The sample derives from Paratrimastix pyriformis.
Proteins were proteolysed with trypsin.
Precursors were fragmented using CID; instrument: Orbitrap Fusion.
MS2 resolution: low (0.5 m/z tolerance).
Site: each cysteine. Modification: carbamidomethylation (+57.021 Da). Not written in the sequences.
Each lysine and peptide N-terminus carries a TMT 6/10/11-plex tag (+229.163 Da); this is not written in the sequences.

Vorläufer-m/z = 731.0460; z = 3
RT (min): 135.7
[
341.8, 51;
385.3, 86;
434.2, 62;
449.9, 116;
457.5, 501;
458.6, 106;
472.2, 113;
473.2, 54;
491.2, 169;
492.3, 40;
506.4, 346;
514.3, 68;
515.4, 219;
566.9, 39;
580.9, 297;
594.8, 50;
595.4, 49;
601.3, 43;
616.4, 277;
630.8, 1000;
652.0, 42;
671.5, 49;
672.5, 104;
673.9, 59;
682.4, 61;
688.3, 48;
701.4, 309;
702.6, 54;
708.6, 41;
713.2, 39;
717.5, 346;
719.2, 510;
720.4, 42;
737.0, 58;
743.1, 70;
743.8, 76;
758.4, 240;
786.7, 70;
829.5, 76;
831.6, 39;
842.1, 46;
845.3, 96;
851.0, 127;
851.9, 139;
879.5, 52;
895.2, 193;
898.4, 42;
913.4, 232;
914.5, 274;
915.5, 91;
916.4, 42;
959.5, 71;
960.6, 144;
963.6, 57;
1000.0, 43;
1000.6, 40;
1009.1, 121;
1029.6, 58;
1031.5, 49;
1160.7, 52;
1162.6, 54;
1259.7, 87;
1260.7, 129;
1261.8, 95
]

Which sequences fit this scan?
  AVNPAFSLMADSGPLGCVR: 0.99

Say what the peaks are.
b12(2+) = 717.5 | y6 = 701.4 | b9(2+) = 580.9 | b10(2+) = 616.4 | y7 = 758.4 | b8(2+) = 515.4 | y4 = 491.2 | y9 = 960.6 | b15(2+) = 851.0 | b18(2+) = 1009.1 | y9-NH3(2+) or y9-H2O(2+) = 472.2 | y8 = 845.3 | b6 = 829.5 | b17(2+) = 959.5 | b3 = 514.3 | y3 = 434.2 | b5 = 682.4 | b8 = 1029.6 | b13-H2O(2+) = 737.0 | y11 = 1162.6 | b9 = 1160.7 | b16(2+) = 879.5 | y10 = 1031.5 | b18-H2O(2+) = 1000.0 | y4+i = 492.3

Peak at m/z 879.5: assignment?
m/z: 879.5 | Ion: b16(2+) | Description: the first 16 residues (AVNPAFSLMADSGPLG), charge 2+

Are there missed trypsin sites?
The peptide contains none.

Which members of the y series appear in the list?
y3, y4, y6, y7, y8, y9, y10 and y11.